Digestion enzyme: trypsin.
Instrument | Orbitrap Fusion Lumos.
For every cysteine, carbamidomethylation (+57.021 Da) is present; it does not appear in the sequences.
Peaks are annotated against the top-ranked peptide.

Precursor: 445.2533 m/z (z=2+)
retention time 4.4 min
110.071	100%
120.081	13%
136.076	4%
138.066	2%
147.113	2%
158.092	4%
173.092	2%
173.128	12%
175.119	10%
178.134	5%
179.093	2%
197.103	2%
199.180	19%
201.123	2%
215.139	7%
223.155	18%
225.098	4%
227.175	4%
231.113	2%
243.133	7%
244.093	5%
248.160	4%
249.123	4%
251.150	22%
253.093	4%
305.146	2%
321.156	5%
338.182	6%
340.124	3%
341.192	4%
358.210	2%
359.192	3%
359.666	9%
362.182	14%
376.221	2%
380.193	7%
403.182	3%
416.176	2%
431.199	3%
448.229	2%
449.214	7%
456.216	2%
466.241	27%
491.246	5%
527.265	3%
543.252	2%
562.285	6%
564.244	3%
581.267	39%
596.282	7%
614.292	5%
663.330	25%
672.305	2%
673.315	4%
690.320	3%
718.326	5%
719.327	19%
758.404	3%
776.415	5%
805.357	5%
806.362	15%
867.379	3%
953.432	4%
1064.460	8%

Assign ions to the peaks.
147.113 y1, 199.180 a2, 227.175 b2, 248.160 y2, 358.210 y3-H2O, 359.192 y3-NH3, 376.221 y3, 380.193 y7-NH3++, 491.246 y4, 562.285 y5, 663.330 y6, 758.404 y7-H2O, 776.415 y7

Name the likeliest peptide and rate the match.
LLTADQTK
Reliability: almost certain, 99%

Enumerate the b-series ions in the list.
b2.